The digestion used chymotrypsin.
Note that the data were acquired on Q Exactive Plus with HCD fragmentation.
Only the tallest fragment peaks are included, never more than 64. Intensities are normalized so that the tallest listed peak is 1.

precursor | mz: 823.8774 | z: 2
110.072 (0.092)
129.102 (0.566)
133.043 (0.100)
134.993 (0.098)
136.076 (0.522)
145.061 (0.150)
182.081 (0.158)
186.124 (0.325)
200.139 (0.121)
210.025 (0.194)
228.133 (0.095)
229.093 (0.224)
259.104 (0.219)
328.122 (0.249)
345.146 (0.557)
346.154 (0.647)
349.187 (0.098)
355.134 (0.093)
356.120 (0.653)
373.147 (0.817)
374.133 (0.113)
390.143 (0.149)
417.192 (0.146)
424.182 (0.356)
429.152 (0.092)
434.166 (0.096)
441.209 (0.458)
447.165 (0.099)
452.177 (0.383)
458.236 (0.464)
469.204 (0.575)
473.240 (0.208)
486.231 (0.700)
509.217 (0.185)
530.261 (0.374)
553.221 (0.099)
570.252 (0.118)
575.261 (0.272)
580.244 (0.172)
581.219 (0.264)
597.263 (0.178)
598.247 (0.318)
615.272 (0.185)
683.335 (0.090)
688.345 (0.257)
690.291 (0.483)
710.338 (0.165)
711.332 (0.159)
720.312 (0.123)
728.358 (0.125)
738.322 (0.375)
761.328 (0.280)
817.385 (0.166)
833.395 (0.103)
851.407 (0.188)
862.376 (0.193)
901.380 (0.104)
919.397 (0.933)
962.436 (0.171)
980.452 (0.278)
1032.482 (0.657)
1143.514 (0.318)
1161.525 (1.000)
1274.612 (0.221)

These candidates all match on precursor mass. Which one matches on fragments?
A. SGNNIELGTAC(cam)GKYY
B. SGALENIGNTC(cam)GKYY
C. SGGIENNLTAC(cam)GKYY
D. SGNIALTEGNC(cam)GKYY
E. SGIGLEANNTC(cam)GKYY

SGNNIELGTAC(cam)GKYY (A). A count of matched b and y ions gives 17 for A, 6 for B, 8 for C, 7 for D and 6 for E.

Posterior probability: 0.99
Ions assigned:
1161.525: y10
919.397: y8
373.147: b4
486.231: b5
1032.482: y9
356.120: b4-NH3
346.154: internal C(cam)GK
469.204: b5-NH3
345.146: y2
136.076: Y immonium
690.291: y5
458.236: a5
530.261: y4
186.124: internal GK
1143.514: y10-H2O
598.247: b6-NH3
761.328: y6
229.093: internal NN
1274.612: y11
259.104: b3
473.240: y3
862.376: y7
509.217: internal C(cam)GKY
615.272: b6
597.263: b6-H2O
711.332: b7-NH3
182.081: y1
145.061: b2
390.143: internal GTAC(cam)
417.192: internal AC(cam)GK
728.358: b7
200.139: internal NI-CO
901.380: y8-H2O
133.043: C(cam) immonium
349.187: internal GKY
228.133: internal NI
355.134: b4-H2O